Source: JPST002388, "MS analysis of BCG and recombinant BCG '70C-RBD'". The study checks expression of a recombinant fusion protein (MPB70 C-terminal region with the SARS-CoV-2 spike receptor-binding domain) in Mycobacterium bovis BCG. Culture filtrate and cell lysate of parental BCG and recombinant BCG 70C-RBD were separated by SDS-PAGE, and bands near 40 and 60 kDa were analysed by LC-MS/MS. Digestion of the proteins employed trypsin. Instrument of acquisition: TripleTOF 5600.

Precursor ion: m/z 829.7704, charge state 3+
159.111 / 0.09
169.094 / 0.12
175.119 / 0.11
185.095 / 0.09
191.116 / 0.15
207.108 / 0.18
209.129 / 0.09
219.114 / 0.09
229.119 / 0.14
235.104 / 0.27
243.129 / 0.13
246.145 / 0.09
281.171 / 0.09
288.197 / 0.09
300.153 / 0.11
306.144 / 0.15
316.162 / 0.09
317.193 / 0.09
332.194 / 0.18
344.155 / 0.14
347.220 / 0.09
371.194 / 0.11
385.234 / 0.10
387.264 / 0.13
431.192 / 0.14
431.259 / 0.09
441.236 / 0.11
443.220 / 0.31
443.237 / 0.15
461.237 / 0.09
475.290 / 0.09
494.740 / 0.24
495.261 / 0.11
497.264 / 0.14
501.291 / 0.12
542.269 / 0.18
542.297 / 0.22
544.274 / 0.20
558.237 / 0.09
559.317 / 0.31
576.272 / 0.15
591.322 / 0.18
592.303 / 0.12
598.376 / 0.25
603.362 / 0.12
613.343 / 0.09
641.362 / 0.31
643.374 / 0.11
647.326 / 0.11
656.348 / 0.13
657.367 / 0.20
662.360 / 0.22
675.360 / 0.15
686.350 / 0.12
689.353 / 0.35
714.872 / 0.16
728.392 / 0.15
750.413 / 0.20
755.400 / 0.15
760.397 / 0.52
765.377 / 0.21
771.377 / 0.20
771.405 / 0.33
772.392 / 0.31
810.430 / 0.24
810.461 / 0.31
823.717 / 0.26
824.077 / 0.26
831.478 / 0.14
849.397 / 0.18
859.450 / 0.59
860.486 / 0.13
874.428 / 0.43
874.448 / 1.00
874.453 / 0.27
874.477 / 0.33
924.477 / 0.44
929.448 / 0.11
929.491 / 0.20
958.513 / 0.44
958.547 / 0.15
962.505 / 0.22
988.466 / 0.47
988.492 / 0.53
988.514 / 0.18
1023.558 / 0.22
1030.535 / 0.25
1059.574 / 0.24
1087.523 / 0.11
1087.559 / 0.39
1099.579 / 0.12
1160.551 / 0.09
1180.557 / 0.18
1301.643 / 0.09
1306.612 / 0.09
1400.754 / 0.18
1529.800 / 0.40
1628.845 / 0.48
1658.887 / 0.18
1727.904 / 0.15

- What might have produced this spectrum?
    AFLEDLAVVTGGQVVNPDAGM(ox)VLR	very high

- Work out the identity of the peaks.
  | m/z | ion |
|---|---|
| 175.119 | y1 |
| 191.116 | a2 |
| 219.114 | b2 |
| 332.194 | b3 |
| 344.155 | int(TGGQ) |
| 387.264 | y3 |
| 443.237 | b4-H2O |
| 461.237 | b4 |
| 494.740 | y9++ |
| 544.274 | y10++ |
| 576.272 | b5 |
| 591.322 | y5 |
| 662.360 | y6 |
| 686.350 | y13++ |
| 689.353 | b6 |
| 714.872 | y14++ |
| 760.397 | b7 |
| 765.377 | y15++ |
| 824.077 | precursor-NH3+++ |
| 859.450 | b8 |
| 874.448 | y8 |
| 958.513 | b9 |
| 988.492 | y9 |
| 1023.558 | y10-CH4SO |
| 1059.574 | b10 |
| 1087.559 | y10 |
| 1400.754 | b14 |
| 1529.800 | y15 |
| 1628.845 | y16 |
| 1727.904 | y17 |

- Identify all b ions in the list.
  b2, b3, b4, b5, b6, b7, b8, b9, b10 and b14.

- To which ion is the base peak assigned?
  The annotation at m/z 874.448 is y8, which stands for the last 8 residues (PDAGMVLR), charge 1+.

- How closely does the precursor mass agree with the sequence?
  With a calculated m/z of 829.7686, the error comes to +2.2 ppm.

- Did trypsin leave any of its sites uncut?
  Count: 0.